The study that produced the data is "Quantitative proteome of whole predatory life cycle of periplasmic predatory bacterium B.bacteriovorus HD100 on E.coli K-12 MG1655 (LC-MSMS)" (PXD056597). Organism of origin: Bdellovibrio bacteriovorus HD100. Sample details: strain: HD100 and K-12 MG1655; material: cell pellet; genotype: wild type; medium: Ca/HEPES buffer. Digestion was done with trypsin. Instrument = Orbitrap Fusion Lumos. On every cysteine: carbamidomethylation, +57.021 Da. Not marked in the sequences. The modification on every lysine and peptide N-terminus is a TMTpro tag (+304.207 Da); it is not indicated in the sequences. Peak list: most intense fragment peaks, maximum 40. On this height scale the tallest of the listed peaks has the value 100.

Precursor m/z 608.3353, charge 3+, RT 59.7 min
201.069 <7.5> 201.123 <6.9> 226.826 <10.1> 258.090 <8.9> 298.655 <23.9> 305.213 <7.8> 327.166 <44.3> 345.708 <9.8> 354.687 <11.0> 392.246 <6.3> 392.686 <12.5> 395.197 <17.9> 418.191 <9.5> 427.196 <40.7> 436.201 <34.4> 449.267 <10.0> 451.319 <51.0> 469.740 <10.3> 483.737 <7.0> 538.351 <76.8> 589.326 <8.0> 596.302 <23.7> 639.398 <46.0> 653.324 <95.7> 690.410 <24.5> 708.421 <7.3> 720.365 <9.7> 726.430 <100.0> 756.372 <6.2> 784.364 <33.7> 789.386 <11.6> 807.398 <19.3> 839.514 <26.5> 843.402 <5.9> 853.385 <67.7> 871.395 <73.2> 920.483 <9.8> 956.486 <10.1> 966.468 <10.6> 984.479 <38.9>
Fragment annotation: 451.319 -> y1 +K, 538.351 -> y2 +S, 639.398 -> y3 +T, 726.430 -> y4 +S, 839.514 -> y5 +I, 392.246 -> b1 +S, 449.267 -> b2 +G, 596.302 -> b3 +M[Oxidation], 653.324 -> b4 +G, 784.364 -> b5 +M, 871.395 -> b6 +S, 984.479 -> b7 +I, 708.421 -> y4-H2O, 589.326 -> b4-CH4SO, 720.365 -> b5-CH4SO, 807.398 -> b6-CH4SO, 853.385 -> b6-H2O, 920.483 -> b7-CH4SO, 966.468 -> b7-H2O, 756.372 -> a5, 843.402 -> a6, 956.486 -> a7, 201.123 -> int(SI), 305.213 -> cleaved tag
Likeliest peptide: SGM[Oxidation]GMSIISTSK
ID confidence: 99%
Modifications: oxidation on M3; Chemical formula: C64[13C]14H137N15[15N]4O25S2; Calculated mass: 1821.9826 Da; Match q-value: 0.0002; Residues the ladder does not order: none